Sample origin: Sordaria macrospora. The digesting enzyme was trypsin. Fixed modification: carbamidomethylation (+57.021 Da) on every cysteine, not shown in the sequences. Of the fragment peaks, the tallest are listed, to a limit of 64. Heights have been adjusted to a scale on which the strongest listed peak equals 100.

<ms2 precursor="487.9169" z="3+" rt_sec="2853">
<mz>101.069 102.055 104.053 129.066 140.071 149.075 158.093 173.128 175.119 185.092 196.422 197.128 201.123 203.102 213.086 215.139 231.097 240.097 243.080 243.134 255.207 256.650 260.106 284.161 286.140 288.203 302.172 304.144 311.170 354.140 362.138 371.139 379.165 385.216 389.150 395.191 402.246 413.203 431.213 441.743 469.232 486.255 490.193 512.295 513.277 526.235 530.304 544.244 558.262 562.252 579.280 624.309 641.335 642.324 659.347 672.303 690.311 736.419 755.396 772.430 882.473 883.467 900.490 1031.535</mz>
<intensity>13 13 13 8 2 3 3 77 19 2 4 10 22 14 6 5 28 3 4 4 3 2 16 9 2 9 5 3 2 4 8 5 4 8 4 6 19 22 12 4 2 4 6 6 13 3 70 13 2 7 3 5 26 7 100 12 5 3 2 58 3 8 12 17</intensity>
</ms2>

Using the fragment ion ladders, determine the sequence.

In neutral form, the 3+ precursor at m/z 487.9169 has a mass of 1460.729 Da.

y ladder as read from the C-terminus, with water plus a proton (19.018) as the base:
y1 175.119: +156.101 = R
y2 288.203: +113.084 = L/I
y3 402.246: +114.043 = N
y4 530.304: +128.058 = Q
y5 659.347: +129.043 = E
y6 772.430: +113.083 = L/I
y7 900.490: +128.060 = Q
y8 1031.535: +131.045 = M
Step from the last y ion to MH+: 430.20 = a gap of unknown composition

b ladder, read from the N-terminal end, beginning with a proton (1.007):
b2 201.123: +200.116 = a gap (could be L/I + S, or T + V, in either order)
b3 302.172: +101.049 = T
b4 431.213: +129.041 = E
b5 562.252: +131.039 = M
b6 690.311: +128.059 = Q

Sequence with mass gaps: <200.116>TEMQLEQNLR. Read L as L or I.

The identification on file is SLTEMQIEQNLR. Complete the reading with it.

200.116: SL, 200.116 by calculation
Whole peptide: calculated 1460.729 Da, measured 1460.729.

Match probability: 99%
Fragment matches:
mz,ion
102.055,imm E
104.053,imm M
158.093,y1-NH3
173.128,a2
175.119,y1
197.128,LT-H2O internal
201.123,b2
203.102,TE-CO internal
213.086,TE-H2O internal
215.139,LT internal
231.097,TE internal
243.134,IE internal
260.106,MQ internal
284.161,b3-H2O
288.203,y2
302.172,b3
362.138,TEM internal
371.139,EMQ-H2O internal
385.216,y3-NH3
389.150,EMQ internal
402.246,y3
413.203,b4-H2O
431.213,b4
441.743,y7-H2O 2+
490.193,TEMQ internal
512.295,y4-H2O
513.277,y4-NH3
530.304,y4
544.244,b5-H2O
562.252,b5
641.335,y5-H2O
642.324,y5-NH3
659.347,y5
672.303,b6-H2O
690.311,b6
772.430,y6
882.473,y7-H2O
883.467,y7-NH3
900.490,y7
1031.535,y8